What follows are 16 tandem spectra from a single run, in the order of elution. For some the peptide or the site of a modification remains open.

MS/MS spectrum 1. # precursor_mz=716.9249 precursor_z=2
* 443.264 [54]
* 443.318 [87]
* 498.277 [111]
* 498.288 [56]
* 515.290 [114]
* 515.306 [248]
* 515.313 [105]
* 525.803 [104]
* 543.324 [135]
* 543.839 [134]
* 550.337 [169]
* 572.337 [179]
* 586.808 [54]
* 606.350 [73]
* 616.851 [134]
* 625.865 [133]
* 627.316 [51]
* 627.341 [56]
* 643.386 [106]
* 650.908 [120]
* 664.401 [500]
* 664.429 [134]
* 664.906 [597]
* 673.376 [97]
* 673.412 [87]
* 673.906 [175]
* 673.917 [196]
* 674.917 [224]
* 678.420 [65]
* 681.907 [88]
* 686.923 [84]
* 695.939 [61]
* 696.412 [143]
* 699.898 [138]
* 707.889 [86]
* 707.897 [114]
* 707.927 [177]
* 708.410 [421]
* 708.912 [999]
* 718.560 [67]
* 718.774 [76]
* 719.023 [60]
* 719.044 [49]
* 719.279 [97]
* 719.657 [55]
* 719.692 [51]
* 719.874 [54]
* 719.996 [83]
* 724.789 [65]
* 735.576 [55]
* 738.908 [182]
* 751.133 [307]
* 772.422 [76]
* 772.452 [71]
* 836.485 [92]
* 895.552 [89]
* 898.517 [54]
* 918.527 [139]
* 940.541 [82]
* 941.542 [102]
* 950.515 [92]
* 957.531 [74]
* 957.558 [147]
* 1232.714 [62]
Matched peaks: internal GKKE = 443.264 | y4-NH3 = 498.277 | b5-H2O = 515.290 | y4 = 515.306 | y9++ = 543.324 | y5-NH3 = 627.316 | b6-H2O = 643.386 | b11++ = 664.401 | b11++ iso1 = 664.906 | precursor-H2O++ = 707.927 | precursor-NH3++ = 708.410 | y6 = 772.452 | b8 = 918.527 | y8-NH3 = 940.541 | y8 = 957.558
Leading candidate: ALYKGKKERPRS
Est. probability: 0.90

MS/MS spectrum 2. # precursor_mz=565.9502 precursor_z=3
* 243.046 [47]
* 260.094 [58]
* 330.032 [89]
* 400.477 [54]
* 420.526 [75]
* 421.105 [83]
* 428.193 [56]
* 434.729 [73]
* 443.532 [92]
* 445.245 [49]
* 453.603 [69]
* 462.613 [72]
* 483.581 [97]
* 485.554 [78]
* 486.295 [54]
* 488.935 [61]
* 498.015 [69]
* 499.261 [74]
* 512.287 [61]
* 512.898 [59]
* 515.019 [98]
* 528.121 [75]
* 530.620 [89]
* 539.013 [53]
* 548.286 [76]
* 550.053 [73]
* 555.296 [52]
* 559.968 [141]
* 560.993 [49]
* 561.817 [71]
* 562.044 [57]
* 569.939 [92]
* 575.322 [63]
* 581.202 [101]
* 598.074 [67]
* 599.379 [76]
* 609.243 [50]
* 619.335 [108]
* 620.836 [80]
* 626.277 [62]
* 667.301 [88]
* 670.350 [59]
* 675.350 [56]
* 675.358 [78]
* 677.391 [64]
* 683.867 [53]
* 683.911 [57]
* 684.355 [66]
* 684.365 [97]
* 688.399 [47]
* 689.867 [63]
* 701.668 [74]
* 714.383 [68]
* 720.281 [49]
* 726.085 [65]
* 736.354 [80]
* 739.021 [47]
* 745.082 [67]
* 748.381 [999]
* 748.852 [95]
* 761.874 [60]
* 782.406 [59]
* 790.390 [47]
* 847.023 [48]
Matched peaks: y8++ = 512.287 | y9++ = 561.817 | y10++ = 619.335 | y5 = 670.350 | y11-NH3++ = 675.350 | y11++ = 683.867 | y12++ = 748.381 | b13-H2O++ = 761.874
Leading candidate: AEEEDVPKQKERTH
Est. probability: 0.90

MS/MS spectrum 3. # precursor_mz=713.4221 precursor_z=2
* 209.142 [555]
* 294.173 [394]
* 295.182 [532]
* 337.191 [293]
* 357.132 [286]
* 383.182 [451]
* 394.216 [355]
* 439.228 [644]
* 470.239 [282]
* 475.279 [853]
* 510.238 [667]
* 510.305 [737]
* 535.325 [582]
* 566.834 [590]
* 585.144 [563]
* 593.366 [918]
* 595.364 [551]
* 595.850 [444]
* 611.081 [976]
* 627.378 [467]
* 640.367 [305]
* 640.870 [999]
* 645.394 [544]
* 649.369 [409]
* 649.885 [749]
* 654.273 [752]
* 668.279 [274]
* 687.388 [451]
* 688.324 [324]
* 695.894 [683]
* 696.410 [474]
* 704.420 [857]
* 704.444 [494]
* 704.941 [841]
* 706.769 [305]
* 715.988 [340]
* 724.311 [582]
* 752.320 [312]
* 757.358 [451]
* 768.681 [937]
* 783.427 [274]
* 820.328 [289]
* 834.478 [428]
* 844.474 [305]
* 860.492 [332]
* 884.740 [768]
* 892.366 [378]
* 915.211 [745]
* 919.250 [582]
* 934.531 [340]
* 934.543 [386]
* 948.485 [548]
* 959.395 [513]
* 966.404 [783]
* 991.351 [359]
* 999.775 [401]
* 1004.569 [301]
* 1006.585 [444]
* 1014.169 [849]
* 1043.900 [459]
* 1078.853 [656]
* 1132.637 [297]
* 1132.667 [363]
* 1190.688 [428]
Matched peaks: a2 = 209.142 | b5-H2O = 475.279 | b11++ = 566.834 | y11++ = 595.364 | b12++ = 640.367 | precursor-H2O++ = 704.420 | y7 = 834.478 | y9 = 1004.569 | b11 = 1132.667
Leading candidate: HVGKAVNQGKIFK
Est. probability: 0.90

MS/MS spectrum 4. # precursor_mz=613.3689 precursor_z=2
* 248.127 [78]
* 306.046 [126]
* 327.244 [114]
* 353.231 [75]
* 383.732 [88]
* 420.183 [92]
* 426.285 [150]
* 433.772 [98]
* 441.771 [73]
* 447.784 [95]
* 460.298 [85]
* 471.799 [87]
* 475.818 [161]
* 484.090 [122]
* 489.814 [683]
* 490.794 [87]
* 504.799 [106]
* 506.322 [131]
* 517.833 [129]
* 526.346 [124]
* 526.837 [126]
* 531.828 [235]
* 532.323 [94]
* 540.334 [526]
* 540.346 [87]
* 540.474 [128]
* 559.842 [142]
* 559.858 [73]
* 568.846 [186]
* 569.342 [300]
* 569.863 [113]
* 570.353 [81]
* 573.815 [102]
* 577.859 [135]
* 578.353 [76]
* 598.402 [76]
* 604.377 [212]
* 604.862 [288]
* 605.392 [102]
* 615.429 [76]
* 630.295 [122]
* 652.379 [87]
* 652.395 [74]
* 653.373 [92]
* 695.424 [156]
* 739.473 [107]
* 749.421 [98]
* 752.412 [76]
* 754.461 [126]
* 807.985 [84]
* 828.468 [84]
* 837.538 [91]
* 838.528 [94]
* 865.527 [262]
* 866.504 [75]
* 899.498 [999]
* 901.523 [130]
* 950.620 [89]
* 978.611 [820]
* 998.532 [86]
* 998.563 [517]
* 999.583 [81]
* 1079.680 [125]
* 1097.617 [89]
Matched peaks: y3 = 248.127 | b3 = 327.244 | internal VPR = 353.231 | b7++ = 383.732 | b9++ = 489.814 | b10-NH3++ = 531.828 | b10++ = 540.334 | b11-H2O++ = 559.842 | b11++ = 568.846 | precursor-NH3++ = 604.862 | internal PRDAVI = 652.379 | b6 = 695.424 | b7-NH3 = 749.421 | a8 = 837.538 | b8 = 865.527 | y9 = 899.498 | a9 = 950.620 | b9 = 978.611 | y10 = 998.563 | y11 = 1097.617
Leading candidate: KVVPRDAVITGA
Est. probability: 0.99

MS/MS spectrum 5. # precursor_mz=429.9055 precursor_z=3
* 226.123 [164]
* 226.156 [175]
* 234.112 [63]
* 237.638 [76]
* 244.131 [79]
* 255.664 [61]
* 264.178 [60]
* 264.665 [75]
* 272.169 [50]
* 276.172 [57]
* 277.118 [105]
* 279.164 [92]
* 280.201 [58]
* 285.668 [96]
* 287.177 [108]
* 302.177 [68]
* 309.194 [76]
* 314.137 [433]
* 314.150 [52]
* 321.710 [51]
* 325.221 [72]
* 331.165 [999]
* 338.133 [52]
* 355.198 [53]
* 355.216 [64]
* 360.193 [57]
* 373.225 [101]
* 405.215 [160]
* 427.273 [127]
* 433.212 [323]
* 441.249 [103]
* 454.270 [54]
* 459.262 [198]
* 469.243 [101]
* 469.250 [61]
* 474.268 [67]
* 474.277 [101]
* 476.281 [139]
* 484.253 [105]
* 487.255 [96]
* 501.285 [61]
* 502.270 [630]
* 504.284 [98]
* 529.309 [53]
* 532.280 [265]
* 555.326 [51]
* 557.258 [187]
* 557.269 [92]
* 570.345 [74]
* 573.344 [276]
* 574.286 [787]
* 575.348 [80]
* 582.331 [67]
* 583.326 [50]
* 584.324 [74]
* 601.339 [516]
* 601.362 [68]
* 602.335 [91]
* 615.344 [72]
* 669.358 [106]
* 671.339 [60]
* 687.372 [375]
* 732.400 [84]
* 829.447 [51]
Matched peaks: b2 = 226.156 | y2 = 234.112 | internal DK = 244.131 | internal KF = 276.172 | y3-NH3 = 314.137 | y3 = 331.165 | b3-H2O = 355.216 | b3 = 373.225 | internal KFE = 405.215 | y4-H2O = 441.249 | internal IDKP = 454.270 | y4 = 459.262 | internal DKPQ = 469.243 | a4 = 474.277 | b4-H2O = 484.253 | b4 = 502.270 | internal KFEV = 504.284 | y5-NH3 = 557.258 | a5 = 573.344 | y5 = 574.286 | b5-H2O = 583.326 | b5 = 601.339 | y6-H2O = 669.358 | y6 = 687.372 | b7 = 829.447
Leading candidate: PKFEVIDKPQS
Est. probability: 0.99

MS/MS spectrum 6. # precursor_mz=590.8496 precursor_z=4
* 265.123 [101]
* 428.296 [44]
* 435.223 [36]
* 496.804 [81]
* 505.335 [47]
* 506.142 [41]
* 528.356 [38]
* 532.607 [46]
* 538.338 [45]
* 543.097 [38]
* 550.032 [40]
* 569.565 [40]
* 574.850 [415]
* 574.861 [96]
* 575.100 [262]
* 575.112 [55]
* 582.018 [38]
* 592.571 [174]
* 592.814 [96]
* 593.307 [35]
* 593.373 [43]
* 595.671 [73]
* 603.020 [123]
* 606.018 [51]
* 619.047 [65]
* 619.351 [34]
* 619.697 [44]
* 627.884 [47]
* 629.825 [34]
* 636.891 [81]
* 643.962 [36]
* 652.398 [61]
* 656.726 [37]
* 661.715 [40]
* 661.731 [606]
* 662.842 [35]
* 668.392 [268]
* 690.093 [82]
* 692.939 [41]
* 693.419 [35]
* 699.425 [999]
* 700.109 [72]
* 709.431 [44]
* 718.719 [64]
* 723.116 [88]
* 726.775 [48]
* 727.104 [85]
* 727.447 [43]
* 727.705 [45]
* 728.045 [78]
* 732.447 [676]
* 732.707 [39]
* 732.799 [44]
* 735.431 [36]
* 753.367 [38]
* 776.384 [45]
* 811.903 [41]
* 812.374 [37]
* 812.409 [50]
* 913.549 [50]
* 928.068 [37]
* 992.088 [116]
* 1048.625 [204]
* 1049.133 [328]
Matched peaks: y2 = 265.123 | b8++ = 428.296 | b10++ = 528.356 | precursor-CH4SO++++ = 574.850 | precursor-CH4SO++++ iso1 = 575.100 | b17+++ = 619.047 | y5 = 619.351 | b12-NH3++ = 627.884 | b18+++ = 661.731 | b13++ = 692.939 | b19+++ = 699.425 | b20+++ = 732.447 | b17++ = 928.068 | b18++ = 992.088 | b19++ = 1048.625 | b19++ iso1 = 1049.133
Leading candidate: VAAKKTKKSLESINSRLQLVM[Oxidation]
Est. probability: 0.90

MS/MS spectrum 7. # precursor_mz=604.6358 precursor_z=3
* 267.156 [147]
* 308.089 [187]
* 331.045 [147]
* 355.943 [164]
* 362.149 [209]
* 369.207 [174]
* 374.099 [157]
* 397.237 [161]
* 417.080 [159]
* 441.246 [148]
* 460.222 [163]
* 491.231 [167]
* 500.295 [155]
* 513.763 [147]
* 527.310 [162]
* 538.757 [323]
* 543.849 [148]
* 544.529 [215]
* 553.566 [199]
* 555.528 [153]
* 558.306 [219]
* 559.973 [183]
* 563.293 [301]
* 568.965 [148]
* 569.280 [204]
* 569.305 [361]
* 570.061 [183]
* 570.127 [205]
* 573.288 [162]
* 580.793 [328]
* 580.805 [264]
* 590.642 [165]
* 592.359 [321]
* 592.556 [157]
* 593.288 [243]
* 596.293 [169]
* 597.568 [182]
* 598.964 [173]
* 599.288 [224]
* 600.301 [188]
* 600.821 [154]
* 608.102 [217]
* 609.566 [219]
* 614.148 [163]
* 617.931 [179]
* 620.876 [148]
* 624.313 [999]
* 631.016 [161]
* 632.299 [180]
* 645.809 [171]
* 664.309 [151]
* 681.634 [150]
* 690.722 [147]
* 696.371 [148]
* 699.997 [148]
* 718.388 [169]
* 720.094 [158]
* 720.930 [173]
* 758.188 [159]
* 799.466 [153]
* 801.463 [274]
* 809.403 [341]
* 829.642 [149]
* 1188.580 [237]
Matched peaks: y8++ = 369.207 | precursor-NH3+++ = 598.964 | y7 = 624.313 | y16++ = 809.403 | b11 = 1188.580
Leading candidate: GHYEAKQGGFLPGGGSLH
Est. probability: 0.60

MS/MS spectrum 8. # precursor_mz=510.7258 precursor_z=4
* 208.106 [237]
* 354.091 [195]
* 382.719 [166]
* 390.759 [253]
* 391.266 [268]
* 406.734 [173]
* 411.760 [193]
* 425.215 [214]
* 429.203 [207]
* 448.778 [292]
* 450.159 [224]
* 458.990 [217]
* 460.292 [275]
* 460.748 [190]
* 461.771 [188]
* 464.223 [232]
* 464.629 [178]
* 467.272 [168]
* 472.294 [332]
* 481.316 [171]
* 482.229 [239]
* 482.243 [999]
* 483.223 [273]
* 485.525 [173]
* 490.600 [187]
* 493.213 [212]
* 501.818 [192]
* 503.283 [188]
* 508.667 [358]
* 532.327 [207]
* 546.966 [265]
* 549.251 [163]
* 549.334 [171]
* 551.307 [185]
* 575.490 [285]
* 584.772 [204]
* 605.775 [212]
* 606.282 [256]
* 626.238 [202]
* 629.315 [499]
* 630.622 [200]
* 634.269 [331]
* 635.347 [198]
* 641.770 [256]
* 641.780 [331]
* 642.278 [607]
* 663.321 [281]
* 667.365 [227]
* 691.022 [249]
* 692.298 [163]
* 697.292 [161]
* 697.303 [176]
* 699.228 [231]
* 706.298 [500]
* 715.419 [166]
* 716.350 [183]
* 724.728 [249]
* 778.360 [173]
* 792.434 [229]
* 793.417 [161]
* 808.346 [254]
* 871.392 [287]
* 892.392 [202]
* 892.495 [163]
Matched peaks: y3 = 425.215 | y4-H2O = 464.223 | y4 = 482.229 | y5 = 629.315 | b11++ = 641.780 | y12-H2O++ = 692.298 | b12-H2O++ = 697.292 | b12++ = 706.298 | b6-NH3 = 778.360 | b14++ = 808.346
Leading candidate: RYGDFRADDADEFGYSR
Est. probability: 0.90

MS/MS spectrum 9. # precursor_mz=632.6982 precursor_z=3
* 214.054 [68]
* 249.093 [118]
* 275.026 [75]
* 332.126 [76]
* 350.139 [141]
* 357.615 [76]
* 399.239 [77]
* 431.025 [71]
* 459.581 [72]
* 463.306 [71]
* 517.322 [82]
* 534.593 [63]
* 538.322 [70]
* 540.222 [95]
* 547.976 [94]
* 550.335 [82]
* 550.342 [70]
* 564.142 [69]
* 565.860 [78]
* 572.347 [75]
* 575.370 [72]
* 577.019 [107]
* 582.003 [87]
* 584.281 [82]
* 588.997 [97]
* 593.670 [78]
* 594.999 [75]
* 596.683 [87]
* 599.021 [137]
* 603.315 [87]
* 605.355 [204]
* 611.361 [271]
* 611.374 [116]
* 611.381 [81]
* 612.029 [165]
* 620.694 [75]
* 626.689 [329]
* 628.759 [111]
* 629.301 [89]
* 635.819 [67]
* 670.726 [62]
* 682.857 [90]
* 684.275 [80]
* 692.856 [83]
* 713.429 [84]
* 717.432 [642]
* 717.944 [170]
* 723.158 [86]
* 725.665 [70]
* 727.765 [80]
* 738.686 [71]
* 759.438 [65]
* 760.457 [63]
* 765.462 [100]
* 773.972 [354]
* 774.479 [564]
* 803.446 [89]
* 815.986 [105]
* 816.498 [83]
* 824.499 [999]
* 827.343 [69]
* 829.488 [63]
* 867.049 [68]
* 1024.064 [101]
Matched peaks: b2 = 249.093 | b3-H2O = 332.126 | b3 = 350.139 | y9-H2O++ = 565.860 | precursor-CH4SO+++ = 611.361 | precursor-H2O+++ = 626.689 | y12++ = 717.432 | y13-NH3++ = 765.462 | y13++ = 773.972 | y13++ iso1 = 774.479 | y14-NH3++ = 815.986 | y14++ = 824.499
Leading candidate: TM[Oxidation]TLGDIVYKRVSKRI
Est. probability: 0.60

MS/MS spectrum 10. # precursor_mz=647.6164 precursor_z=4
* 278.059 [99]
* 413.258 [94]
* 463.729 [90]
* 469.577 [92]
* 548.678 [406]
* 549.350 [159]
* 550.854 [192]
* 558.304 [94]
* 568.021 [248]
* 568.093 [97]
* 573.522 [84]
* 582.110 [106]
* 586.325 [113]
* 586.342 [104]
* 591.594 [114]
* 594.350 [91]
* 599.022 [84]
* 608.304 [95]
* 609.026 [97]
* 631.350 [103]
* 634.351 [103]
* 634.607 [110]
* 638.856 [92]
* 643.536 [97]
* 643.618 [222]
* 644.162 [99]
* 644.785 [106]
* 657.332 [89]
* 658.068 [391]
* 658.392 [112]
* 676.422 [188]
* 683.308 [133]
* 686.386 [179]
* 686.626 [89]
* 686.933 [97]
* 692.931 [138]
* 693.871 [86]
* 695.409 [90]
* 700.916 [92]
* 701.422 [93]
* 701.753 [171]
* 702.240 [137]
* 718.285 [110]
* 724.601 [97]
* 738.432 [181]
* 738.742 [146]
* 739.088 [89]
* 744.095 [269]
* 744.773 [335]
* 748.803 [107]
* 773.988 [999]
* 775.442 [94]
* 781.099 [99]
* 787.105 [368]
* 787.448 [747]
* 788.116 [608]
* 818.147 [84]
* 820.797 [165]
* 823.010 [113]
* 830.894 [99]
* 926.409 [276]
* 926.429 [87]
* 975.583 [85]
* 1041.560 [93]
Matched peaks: y11+++ = 413.258 | y15+++ = 548.678 | y10++ = 550.854 | internal PPVIHS = 631.350 | y19+++ = 701.422 | y19+++ iso1 = 701.753 | y20+++ = 744.095 | y14++ = 773.988 | y21+++ = 787.105 | b8-H2O = 926.409
Leading candidate: EVEQMRNGPPVIHSGIKDLKVLK
Est. probability: 0.90

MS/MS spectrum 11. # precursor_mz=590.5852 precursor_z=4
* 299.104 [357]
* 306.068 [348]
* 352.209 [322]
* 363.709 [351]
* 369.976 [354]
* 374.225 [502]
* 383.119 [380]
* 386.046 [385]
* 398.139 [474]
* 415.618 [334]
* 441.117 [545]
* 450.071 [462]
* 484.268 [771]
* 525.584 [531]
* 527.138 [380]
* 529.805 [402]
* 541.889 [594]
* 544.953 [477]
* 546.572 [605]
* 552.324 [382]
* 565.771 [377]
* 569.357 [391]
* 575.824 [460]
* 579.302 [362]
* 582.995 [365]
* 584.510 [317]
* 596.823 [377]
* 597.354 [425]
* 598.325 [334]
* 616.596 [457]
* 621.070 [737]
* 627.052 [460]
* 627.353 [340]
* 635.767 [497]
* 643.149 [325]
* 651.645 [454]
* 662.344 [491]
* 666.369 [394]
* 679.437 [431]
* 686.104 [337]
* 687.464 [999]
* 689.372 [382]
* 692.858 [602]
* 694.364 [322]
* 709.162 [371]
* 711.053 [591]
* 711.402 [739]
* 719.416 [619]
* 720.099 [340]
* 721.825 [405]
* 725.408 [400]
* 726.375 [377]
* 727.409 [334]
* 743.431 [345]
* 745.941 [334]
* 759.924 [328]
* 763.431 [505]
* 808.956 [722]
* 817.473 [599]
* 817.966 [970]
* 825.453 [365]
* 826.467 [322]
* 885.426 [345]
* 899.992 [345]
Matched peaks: b4-H2O = 352.209 | b5 = 484.268 | y9++ = 552.324 | a6 = 569.357 | b6 = 597.354 | y12++ = 711.402 | y14-NH3++ = 808.956 | y14++ = 817.473 | b8 = 825.453
Leading candidate: RVGGNIEVLGFNARQRKAFLN
Est. probability: 0.90

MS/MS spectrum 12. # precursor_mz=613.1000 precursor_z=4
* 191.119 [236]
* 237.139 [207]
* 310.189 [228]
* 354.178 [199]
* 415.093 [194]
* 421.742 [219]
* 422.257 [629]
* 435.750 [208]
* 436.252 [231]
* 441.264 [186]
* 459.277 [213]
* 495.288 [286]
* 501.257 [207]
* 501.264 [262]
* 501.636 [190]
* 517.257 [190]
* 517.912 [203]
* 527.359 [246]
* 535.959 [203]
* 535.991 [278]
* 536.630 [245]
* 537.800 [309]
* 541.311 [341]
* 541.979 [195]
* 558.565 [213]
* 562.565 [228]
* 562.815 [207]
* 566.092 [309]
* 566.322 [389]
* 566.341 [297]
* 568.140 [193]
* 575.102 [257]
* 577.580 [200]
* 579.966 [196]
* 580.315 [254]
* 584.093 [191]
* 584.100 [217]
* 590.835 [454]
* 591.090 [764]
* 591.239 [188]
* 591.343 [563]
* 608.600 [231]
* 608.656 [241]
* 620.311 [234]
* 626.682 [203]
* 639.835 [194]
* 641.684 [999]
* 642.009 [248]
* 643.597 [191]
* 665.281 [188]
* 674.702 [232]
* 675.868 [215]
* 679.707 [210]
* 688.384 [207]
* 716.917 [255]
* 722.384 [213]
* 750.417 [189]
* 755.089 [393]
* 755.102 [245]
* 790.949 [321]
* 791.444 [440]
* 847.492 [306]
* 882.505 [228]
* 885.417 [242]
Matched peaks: b8++ = 435.750 | b8++ iso1 = 436.252 | y13+++ = 459.277 | b4 = 501.257 | y5 = 527.359 | b10++ = 537.800 | b15+++ = 541.311 | precursor-H2O++++ = 608.600 | b17+++ = 608.656 | b12++ = 639.835 | b18+++ = 641.684 | y14++ = 716.917 | y17++ = 882.505
Leading candidate: GRTWKGAIFGGFKSKDSVPKLVA
Est. probability: 0.90

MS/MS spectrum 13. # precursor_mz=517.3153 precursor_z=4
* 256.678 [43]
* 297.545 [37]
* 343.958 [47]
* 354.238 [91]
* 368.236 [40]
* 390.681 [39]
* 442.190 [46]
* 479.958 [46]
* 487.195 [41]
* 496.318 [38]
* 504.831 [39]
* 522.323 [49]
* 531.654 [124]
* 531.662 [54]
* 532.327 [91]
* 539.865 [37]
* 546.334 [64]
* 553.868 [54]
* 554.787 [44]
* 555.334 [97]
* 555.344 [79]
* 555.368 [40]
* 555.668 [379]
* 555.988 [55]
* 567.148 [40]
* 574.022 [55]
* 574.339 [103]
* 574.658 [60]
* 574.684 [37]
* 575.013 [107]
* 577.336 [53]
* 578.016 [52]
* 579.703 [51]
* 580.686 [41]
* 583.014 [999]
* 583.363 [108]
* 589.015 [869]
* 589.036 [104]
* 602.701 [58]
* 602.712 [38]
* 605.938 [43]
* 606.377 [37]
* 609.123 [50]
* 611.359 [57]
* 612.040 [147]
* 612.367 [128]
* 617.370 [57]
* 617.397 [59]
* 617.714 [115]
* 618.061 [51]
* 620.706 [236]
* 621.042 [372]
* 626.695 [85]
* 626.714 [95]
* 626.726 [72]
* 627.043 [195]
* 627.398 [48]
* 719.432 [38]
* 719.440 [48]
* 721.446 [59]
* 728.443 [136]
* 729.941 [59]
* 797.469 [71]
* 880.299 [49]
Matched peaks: b4++ = 256.678 | b14+++ = 531.654 | b10++ = 553.868 | b15+++ = 555.334 | b16+++ = 589.015 | y6 = 611.359 | b17+++ = 626.714 | b17+++ iso1 = 627.043 | b11++ = 627.398 | b13-H2O++ = 719.440 | b13++ = 728.443
Leading candidate: RARKLPIATVFTTHATLLG
Est. probability: 0.90

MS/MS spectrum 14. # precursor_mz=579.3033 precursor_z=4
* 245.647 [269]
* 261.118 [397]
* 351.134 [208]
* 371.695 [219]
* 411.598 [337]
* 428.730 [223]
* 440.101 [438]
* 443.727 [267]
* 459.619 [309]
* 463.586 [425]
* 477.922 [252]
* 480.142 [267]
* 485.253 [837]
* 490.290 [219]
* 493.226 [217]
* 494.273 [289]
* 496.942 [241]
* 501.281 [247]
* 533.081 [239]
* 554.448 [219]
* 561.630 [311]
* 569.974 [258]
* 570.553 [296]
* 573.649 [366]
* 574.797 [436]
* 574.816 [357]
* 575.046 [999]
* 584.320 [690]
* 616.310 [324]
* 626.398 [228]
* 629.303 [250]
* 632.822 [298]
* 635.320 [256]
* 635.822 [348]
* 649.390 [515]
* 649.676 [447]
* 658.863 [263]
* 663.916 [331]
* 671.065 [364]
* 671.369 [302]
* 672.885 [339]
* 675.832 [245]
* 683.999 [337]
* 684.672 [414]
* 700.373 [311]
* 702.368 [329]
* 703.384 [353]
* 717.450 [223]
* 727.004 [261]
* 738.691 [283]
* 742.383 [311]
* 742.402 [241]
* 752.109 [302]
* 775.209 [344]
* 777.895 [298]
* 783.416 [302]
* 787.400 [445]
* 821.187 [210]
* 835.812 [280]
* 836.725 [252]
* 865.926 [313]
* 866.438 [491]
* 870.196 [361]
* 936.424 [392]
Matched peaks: b8++ = 371.695 | y6++ = 428.730 | b5 = 485.253 | precursor-H2O++++ = 574.797 | precursor-NH3++++ = 575.046 | b6 = 584.320 | y4-NH3 = 635.320 | y9++ = 635.822 | b18+++ = 649.676 | b8 = 742.383 | y12-H2O++ = 777.895 | y14++ = 865.926
Leading candidate: [Acetyl]-AGRSAVSASSKWLDGFRKWY
Est. probability: 0.90

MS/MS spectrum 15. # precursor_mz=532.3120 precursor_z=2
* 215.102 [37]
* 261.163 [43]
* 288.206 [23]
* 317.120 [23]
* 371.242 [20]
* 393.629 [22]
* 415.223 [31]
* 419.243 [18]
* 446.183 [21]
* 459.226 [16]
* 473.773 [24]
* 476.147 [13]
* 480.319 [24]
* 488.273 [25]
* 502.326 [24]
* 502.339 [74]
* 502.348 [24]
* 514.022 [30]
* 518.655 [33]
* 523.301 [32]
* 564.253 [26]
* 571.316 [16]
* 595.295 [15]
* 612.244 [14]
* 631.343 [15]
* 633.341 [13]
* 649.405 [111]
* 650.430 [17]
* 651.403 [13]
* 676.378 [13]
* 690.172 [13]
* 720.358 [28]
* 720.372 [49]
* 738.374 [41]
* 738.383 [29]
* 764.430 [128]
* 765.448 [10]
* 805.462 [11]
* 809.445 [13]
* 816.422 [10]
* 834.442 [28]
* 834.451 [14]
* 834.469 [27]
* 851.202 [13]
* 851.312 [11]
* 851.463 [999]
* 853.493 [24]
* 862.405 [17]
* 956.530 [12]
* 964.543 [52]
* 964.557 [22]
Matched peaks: internal FI = 261.163 | y2 = 288.206 | y3-H2O = 371.242 | b4 = 415.223 | y8-H2O++ = 473.773 | y4 = 502.339 | precursor-H2O++ = 523.301 | y5 = 649.405 | y6 = 764.430 | y7-NH3 = 834.442 | y7 = 851.463 | y8 = 964.543
Leading candidate: VISDFITRL
Est. probability: 0.99

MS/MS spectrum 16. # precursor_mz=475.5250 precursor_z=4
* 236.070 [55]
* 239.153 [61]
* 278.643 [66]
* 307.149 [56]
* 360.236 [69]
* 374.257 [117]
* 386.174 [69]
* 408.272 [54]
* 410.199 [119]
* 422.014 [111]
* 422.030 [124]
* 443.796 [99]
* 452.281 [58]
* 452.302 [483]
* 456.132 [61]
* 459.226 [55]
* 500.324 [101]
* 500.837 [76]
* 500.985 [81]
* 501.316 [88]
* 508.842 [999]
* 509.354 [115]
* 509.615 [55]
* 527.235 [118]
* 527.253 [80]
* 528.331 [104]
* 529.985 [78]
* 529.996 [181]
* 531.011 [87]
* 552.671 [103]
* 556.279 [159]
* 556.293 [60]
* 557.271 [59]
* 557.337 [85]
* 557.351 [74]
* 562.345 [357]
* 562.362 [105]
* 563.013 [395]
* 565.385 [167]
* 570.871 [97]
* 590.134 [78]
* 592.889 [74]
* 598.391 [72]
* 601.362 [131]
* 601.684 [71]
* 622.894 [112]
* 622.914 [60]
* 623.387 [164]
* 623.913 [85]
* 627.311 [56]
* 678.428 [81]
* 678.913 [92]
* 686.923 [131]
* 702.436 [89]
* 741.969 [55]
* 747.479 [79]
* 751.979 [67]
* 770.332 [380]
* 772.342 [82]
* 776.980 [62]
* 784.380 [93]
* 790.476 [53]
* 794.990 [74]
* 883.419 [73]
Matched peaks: y5++ = 360.236 | y6-NH3++ = 408.272 | y14++++ = 422.014 | y7++ = 452.302 | y8-NH3++ = 500.324 | y12+++ = 500.985 | y12+++ iso1 = 501.316 | y8++ = 508.842 | b5 = 527.253 | y13+++ = 529.996 | y14+++ = 562.345 | y9++ = 565.385 | y10++ = 622.894 | y11++ = 686.923 | y5-NH3 = 702.436 | y12-H2O++ = 741.969 | b7 = 770.332 | b8 = 883.419
Leading candidate: [Acetyl]-GDPSKQDILAIFKRLR
Est. probability: 0.99

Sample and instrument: Taxon: Mus musculus. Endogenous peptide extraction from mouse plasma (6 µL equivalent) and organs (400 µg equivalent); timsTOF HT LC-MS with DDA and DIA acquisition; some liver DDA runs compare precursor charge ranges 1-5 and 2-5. Which protease was used? None; the peptides were measured undigested. Acquisition was done on timsTOF HT.